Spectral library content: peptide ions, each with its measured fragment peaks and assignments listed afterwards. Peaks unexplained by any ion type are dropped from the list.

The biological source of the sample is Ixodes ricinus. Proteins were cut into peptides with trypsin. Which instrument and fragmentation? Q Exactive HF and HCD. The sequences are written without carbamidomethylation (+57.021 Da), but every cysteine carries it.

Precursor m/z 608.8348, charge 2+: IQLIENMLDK
147.114 / 29 = y1
225.123 / 35 = b2-NH3
242.150 / 100 = b2
262.141 / 13 = y2
355.236 / 20 = b3
543.287 / 17 = y9-H2O++
620.308 / 33 = y5
749.350 / 40 = y6
862.435 / 31 = y7
975.518 / 76 = y8
Posterior probability: 0.99